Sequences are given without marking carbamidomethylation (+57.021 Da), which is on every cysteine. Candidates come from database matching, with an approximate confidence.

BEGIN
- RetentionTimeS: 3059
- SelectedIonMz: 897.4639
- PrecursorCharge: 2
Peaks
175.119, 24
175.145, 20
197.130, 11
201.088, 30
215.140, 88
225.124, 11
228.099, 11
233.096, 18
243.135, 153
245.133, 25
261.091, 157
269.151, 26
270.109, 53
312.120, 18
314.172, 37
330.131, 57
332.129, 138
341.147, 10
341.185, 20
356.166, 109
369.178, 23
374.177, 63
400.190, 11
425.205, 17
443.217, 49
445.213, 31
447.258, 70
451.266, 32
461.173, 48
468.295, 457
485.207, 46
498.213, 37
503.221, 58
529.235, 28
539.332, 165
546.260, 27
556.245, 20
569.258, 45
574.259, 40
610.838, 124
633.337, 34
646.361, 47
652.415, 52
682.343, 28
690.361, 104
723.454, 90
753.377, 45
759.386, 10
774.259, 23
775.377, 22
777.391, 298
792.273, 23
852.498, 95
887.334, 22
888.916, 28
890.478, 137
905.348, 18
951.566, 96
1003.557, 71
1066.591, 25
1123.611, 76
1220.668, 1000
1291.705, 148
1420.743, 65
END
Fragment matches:
mz,ion
175.119,y1+ +R
468.295,y4+ +PPV
539.332,y5+ +A
652.415,y6+ +L
723.454,y7+ +A
852.498,y8+ +E
951.566,y9+ +V
1066.591,y10+ +D
1123.611,y11+ +G
1220.668,y12+ +P
610.838,y12++
1291.705,y13+ +A
646.361,y13++
1420.743,y14+ +E
243.135,b2+ +EL
374.177,b3+ +M
503.221,b4+ +E
574.259,b5+ +A
451.266,y4-NH3+
225.124,b2-H2O+
356.166,b3-H2O+
485.207,b4-H2O+
556.245,b5-H2O+
215.140,a2+
546.260,a5+
197.130,internal PV
201.088,internal EA
233.096,internal ME-CO
245.133,internal LM
261.091,internal ME
270.109,internal PGD
314.172,internal EAL
332.129,internal MEA
341.147,internal APGD
369.178,internal PGDV
445.213,internal LMEA
569.258,internal PGDVEA
Sequences that fit:
- ELMEAPGDVEALAPPVR, 0.99
Molecular formula: C78H128N20O26S; Mass error: +5.7 ppm; Species: Homo sapiens; Residues the ladder does not order: E1-L2, P14-V16

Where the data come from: Sample from Homo sapiens. Peptides were fragmented with HCD.